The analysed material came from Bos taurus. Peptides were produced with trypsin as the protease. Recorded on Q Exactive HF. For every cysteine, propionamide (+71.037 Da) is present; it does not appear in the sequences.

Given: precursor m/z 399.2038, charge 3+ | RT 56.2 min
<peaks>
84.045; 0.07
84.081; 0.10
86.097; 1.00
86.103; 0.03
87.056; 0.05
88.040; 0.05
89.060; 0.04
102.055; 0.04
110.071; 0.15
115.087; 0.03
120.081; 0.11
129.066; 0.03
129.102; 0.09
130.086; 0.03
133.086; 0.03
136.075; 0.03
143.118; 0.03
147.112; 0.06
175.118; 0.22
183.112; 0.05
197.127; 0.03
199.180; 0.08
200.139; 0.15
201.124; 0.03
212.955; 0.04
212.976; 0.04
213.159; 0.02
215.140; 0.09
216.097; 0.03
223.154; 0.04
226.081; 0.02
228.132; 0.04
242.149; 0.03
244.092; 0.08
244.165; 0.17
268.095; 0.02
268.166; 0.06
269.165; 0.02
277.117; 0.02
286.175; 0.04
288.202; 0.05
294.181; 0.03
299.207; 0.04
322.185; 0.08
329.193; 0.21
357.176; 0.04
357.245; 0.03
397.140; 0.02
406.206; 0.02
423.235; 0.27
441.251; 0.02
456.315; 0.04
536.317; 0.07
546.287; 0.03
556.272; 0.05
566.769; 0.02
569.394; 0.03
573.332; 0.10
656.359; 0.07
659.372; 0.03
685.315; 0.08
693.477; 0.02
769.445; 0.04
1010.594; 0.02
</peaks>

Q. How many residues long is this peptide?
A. Length: 10 residues.

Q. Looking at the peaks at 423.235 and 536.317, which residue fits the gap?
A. The gap comes to 113.082. The residue that fits is leucine or isoleucine (L/I), residue mass 113.084.

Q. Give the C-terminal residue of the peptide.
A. R (arginine).

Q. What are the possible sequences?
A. NEIDSTLTFR (99%)

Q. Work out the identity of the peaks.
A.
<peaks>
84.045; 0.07 E-H2O immonium
84.081; 0.10 none
86.097; 1.00 L/I immonium
86.103; 0.03 none
87.056; 0.05 a1
88.040; 0.05 D immonium
89.060; 0.04 none
102.055; 0.04 E immonium
110.071; 0.15 none
115.087; 0.03 none
120.081; 0.11 F immonium
129.066; 0.03 none
129.102; 0.09 none
130.086; 0.03 none
133.086; 0.03 none
136.075; 0.03 none
143.118; 0.03 none
147.112; 0.06 none
175.118; 0.22 y1
183.112; 0.05 none
197.127; 0.03 internal TL-H2O
199.180; 0.08 none
200.139; 0.15 none
201.124; 0.03 none
212.955; 0.04 none
212.976; 0.04 none
213.159; 0.02 none
215.140; 0.09 internal TL
216.097; 0.03 a2
223.154; 0.04 none
226.081; 0.02 b2-H2O
228.132; 0.04 none
242.149; 0.03 none
244.092; 0.08 b2
244.165; 0.17 none
268.095; 0.02 none
268.166; 0.06 none
269.165; 0.02 none
277.117; 0.02 none
286.175; 0.04 none
288.202; 0.05 none
294.181; 0.03 none
299.207; 0.04 none
322.185; 0.08 y2
329.193; 0.21 none
357.176; 0.04 b3
357.245; 0.03 none
397.140; 0.02 none
406.206; 0.02 y3-NH3
423.235; 0.27 y3
441.251; 0.02 none
456.315; 0.04 none
536.317; 0.07 y4
546.287; 0.03 none
556.272; 0.05 none
566.769; 0.02 none
569.394; 0.03 none
573.332; 0.10 none
656.359; 0.07 none
659.372; 0.03 none
685.315; 0.08 none
693.477; 0.02 none
769.445; 0.04 none
1010.594; 0.02 none
</peaks>